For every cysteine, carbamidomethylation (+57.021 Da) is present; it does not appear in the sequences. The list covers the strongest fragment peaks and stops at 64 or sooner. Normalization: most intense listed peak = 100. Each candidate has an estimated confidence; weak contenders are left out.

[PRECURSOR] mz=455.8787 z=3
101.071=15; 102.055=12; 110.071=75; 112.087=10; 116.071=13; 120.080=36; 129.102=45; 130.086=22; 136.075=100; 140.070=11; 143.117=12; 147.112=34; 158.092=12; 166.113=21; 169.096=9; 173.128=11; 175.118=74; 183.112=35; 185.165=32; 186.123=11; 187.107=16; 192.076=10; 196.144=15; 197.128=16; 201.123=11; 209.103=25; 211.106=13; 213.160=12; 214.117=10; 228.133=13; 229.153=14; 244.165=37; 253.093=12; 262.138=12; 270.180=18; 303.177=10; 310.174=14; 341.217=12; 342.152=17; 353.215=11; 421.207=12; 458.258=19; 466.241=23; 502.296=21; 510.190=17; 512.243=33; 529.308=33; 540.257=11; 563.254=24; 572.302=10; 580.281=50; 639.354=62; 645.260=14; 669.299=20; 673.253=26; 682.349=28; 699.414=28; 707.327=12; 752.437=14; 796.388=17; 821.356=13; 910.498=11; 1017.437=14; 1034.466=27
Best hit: AHDEGYLNYQR
Estimated probability: 0.99
Other contenders: -
Mods: none | Formula: C59H84N18O20 | Calculated monoisotopic mass: 1364.6109 Da | Bonds covered: 7 of 10 | Stretches of unproven order: A1-H2, D3-G5
Assigned peaks: 101.071: imm. Q; 102.055: imm. E; 110.071: imm. H; 112.087: imm. R-NH3; 136.075: imm. Y; 158.092: y1-NH3; 175.118: y1; 209.103: b2; 303.177: y2; 466.241: y3; 510.190: b5; 563.254: y4-NH3; 580.281: y4; 645.260: a6; 673.253: b6

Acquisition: The digesting enzyme was trypsin. Spectra were acquired on Q Exactive. Multiply charged fragments may be listed at their singly charged m/z, since the data were charge-deconvoluted.